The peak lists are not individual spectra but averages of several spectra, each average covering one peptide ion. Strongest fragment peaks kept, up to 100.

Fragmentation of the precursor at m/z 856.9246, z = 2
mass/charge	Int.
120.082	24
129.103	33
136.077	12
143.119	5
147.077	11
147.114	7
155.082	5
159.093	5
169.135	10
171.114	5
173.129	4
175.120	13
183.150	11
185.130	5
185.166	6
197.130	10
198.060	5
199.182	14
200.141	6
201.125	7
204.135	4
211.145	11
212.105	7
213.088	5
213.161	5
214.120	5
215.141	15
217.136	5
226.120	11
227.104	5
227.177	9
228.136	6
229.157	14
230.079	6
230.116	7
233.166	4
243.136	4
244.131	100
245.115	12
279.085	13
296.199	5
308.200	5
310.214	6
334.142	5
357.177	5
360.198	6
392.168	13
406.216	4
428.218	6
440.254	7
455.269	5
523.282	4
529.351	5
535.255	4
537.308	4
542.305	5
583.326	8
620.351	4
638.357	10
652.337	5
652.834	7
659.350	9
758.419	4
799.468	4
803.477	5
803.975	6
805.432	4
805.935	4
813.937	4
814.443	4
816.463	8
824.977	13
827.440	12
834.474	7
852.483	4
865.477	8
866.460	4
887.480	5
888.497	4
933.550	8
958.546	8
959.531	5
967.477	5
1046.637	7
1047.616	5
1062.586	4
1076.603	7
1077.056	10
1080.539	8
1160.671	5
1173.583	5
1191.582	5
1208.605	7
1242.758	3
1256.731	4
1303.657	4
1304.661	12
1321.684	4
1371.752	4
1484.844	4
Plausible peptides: {"MM(ox)LLQLADFVEAGMK": "possible, 55%", "M(ox)MLLQLADFVEAGMK": "possible, 40%"}
Localization is not certain.
Protein: Ubiquinone biosynthesis accessory factor UbiT (ubiT, P64599)
Location: 146-160
Peak identities under the best match: 129.10 y1-H2O, 120.08 imm F, 279.09 b2, 392.17 b3, 1304.66 y12-NH3, 1080.54 y10, 652.83 y12-NH3 2+, 147.11 y1, 1208.61 y11, 967.48 y9, 1191.58 y11-NH3, 652.34 y12-H2O 2+, 1303.66 y12-H2O, 406.22 y4, 1321.68 y12, 535.26 y5

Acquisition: Biological source: Escherichia coli. Fragment ions were generated by HCD.